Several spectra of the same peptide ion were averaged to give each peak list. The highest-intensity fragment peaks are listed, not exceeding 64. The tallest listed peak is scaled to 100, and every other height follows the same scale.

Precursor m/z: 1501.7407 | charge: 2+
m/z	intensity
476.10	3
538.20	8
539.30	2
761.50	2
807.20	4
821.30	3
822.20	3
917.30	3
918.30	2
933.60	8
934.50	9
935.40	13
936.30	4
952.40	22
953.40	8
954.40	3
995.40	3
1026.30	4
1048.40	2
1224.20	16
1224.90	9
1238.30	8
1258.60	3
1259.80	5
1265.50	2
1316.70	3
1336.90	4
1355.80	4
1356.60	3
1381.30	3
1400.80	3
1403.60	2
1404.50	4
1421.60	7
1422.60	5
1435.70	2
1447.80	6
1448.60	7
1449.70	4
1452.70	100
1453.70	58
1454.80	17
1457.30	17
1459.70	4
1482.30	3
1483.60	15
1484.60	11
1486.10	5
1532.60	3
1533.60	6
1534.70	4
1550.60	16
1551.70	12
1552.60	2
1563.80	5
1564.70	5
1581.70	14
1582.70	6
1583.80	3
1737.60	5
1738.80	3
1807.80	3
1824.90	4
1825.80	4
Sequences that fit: {"ELQNAPDAIPESGVEPPPLDTAWVEATR": "99%"}
Modifications: none
Monoisotopic mass: 3001.4669 Da
Cleavages seen: 9 of 27
Protein: COP9 signalosome complex subunit 1 (Gps1, P97834)
Residues: 88-115
Protein's organism: Rattus norvegicus
Interpreted peaks: 476.10 is y4 | 538.20 is b5-H2O | 821.30 is b8-H2O | 934.50 is b9-H2O | 935.40 is b9-NH3 | 936.30 is b9-NH3 isotope | 952.40 is b9 | 953.40 is b9 isotope | 1048.40 is y9 | 1224.20 is y23^2 | 1258.60 is y11 | 1265.50 is b12 | 1316.70 is y25^2 | 1403.60 is b14-H2O | 1404.50 is b14-NH3 | 1421.60 is b14 | 1422.60 is b14 isotope | 1435.70 is y13-NH3 | 1452.70 is y13 | 1453.70 is y13 isotope | 1532.60 is b15-H2O | 1533.60 is b15-NH3 | 1534.70 is b15-NH3 isotope | 1550.60 is b15 | 1551.70 is b15 isotope | 1563.80 is y14-H2O | 1581.70 is y14 | 1582.70 is y14 isotope | 1807.80 is y17-NH3

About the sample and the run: The sample is from Rattus norvegicus. Fragmented by CID. Fragment masses are of low resolution, good to about 0.5 m/z.